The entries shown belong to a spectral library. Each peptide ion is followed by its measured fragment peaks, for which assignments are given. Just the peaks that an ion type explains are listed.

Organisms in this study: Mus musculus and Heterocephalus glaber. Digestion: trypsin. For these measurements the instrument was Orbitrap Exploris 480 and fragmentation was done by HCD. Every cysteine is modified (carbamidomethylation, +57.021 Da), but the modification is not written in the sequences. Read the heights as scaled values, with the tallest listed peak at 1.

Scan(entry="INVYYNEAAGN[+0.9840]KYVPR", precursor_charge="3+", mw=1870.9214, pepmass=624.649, masses=[1382.667,1365.640,1219.614,1202.583,1105.567,1087.559,976.523,905.485,879.920,871.421,834.446,822.908,777.427,773.371,691.839,683.329,682.827,662.397,610.307,601.798,601.301,570.217,553.286,544.284,534.305,488.765,478.192,453.248,441.178,417.732,407.156,386.166,377.181,371.241,327.202,327.135,315.129,310.177,299.140,278.113,272.172,263.139,255.147,244.093,235.145,228.135,216.098,214.118,211.107,200.140,186.124,175.119,136.076], heights=[0.168,0.043,0.361,0.055,0.291,0.038,0.571,0.595,0.100,0.029,0.506,0.217,0.068,0.498,0.626,0.092,0.031,0.322,0.367,0.048,0.024,0.067,0.149,0.070,0.215,0.136,0.068,0.066,0.100,0.026,0.092,0.026,0.122,0.160,0.162,0.111,0.120,0.037,0.222,0.166,0.360,0.128,0.028,0.136,0.168,1.000,0.039,0.164,0.197,0.109,0.230,0.057,0.590], ion=["y12","y12-17","y11","y11-17","y10","y10-18","y9","y8","y15(2+)","y15-17(2+)","y7","y14(2+)","y6","y13(2+)","y12(2+)","y12-17(2+)","y12-18(2+)","y5","y11(2+)","y11-17(2+)","y11-18(2+)","int YYNE","y10(2+)","y10-18(2+)","y4","y9(2+)","int YNEA","y8(2+)","int YYN","y7(2+)","int YNE","int NEAA","int NVY","y3","b3","int YY","int NEA","b3-17","int YY-28","int YN","y2","int VY","y2-17","int NE","int VY-28","b2","int NE-28","int NV","b2-17","a2","y3(2+)","y1","Y immonium"])
Chance of being right: 0.99

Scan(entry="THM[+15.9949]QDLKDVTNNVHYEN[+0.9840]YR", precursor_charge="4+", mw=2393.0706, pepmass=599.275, masses=[981.454,940.945,882.376,865.358,826.897,762.842,754.328,745.316,742.324,719.332,707.327,705.332,698.822,698.329,678.326,655.793,650.307,629.239,605.278,589.623,589.286,582.245,574.265,574.015,565.238,551.596,542.763,528.191,493.228,453.209,441.692,391.130,386.150,338.183,322.153,276.104,239.114,215.102,211.119,187.108,175.119,136.076,129.114,110.071], heights=[0.051,0.035,0.372,0.040,0.071,0.271,0.061,0.311,0.102,0.043,0.069,0.089,0.061,0.141,0.034,0.160,0.070,0.267,0.051,0.116,0.090,0.122,0.054,0.060,0.159,0.058,0.036,0.050,0.074,0.117,0.173,0.115,0.074,1.000,0.040,0.036,0.322,0.039,0.062,0.075,0.154,0.080,0.040,0.318], ion=["y7","y15(2+)","y6","y6-17","y13(2+)","y12(2+)","y12-17(2+)","y5","b6","y17(3+)","b12(2+)","y11(2+)","b12-17(2+)","b12-18(2+)","b6-64","y10(2+)","b11(2+)","b5","y9(2+)","y14(3+) isotope","y14(3+)","y4","y18(4+) isotope","y18(4+)","b5-64","y13(3+)","b9(2+)","int HM[+15.9949]QD","b8(2+)","y3","y6(2+)","int M[+15.9949]QD","b3","y2","b3-64","int M[+15.9949]Q","b2","int DV","a2","int DV-28","y1","Y immonium","R immonium","H immonium"])
Chance of being right: 0.99

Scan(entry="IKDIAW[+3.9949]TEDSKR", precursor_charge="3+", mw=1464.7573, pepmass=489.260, masses=[996.472,925.446,735.365,676.838,667.828,634.315,612.792,541.333,505.276,498.741,428.249,390.246,368.191,357.215,300.156,229.118,201.123,175.120,129.113], heights=[0.448,0.212,1.000,0.301,0.188,0.521,0.175,0.163,0.446,0.235,0.136,0.347,0.090,0.144,0.149,0.407,0.707,0.284,0.122], ion=["y8","y7","y6","y11(2+)","y11-18(2+)","y5","y10(2+)","b5","y4","y8(2+)","int KDIA","y3","y6(2+)","b3","int DIA","int DI","int DI-28","y1","R immonium"])
Chance of being right: 0.90